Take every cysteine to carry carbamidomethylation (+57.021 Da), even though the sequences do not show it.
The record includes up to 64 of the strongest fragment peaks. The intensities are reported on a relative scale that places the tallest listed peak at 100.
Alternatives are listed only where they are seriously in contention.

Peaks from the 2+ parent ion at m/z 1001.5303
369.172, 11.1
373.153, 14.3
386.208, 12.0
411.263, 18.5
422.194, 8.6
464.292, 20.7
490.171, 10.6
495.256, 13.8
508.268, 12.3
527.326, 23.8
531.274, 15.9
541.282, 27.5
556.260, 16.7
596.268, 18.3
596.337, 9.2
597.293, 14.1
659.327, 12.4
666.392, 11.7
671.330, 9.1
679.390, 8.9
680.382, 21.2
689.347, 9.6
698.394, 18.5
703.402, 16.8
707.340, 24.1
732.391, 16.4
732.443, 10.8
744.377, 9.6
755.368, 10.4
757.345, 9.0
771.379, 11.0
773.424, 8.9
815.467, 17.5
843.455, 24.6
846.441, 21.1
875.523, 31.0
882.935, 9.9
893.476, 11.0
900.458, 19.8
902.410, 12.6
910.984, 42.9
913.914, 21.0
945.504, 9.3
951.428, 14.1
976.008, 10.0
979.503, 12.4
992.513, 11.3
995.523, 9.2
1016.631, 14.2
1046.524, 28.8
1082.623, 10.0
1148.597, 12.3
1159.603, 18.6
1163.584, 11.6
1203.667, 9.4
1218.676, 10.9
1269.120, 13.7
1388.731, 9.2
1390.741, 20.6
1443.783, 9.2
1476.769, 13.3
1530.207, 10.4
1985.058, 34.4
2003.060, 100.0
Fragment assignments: y4+ at 541.282 | y6+ +MV at 771.379 | y8+ +FQ at 1046.524 | y9+ +L at 1159.603 | y11+ +TQ at 1388.731 | b5+ at 527.326 | b8+ +STQ at 843.455 | y3-H2O+ at 386.208 | y15-H2O++ at 900.458 | b6-H2O+ at 596.337 | b13-H2O+ at 1443.783 | a8+ at 815.467 | precursor-H2O++ at 992.513
Best candidate: LAQTLSTQLFQMVHTQR
Confidence in the match: fairly high
Mass error: -0.3 ppm
Cleavages seen: 6 of 16
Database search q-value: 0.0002
Protein: Arfaptin-1 (ARFIP1, P53367)
Residues whose order the peaks leave open: L1-L5, T7-Q8, F10-Q11, M12-V13, H14-R17

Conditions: Sample organism: Homo sapiens. Protein cleavage by trypsin. The instrument in this experiment was timsTOF Pro. These are deconvoluted peaks, so an ion of higher charge, the precursor included, can appear at its 1+ m/z.